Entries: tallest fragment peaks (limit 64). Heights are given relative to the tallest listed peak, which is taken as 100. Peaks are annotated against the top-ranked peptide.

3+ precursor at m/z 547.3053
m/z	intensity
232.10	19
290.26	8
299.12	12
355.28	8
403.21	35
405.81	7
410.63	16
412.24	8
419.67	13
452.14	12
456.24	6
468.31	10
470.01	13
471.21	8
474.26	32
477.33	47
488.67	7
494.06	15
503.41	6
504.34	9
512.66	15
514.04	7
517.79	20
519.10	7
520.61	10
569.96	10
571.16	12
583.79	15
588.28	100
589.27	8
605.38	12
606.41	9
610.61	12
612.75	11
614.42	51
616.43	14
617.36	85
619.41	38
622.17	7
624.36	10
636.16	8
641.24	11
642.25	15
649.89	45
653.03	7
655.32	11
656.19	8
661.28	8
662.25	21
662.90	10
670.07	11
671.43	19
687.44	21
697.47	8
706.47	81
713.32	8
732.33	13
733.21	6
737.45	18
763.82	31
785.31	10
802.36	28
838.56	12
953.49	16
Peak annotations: {"y2": 290.26, "b2": 299.12, "y3": 403.21, "b3": 412.24, "b7++": 419.67, "y8++": 452.14, "y4-H2O": 456.24, "b8-H2O++": 468.31, "y4": 474.26, "b8++": 477.33, "b9-H2O++": 517.79, "b10++": 583.79, "y5": 588.28, "y5 iso1": 589.27, "b11++": 619.41, "b5": 624.36, "y12++": 671.43, "y6": 687.44, "b6": 737.45, "y13++": 763.82, "y7-NH3": 785.31, "y7": 802.36, "b7": 838.56, "b8": 953.49}
Best match: IK[+57.0215]IPDLTDVNAIDR
Confidence: medium
Not ruled out: [+57.0215]-IKIPDLTDVNAIDR (very low)

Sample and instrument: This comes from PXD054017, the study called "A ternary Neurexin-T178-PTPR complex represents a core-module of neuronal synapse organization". The study's record names Mus musculus and Rattus norvegicus. Experimental condition: material: brain membrane fraction; treatment: affinity purification with anti-GBRA1; method: Orbitrap Elite, CID top10. Protease used: trypsin. Fragment masses are of low resolution, good to about 0.5 m/z.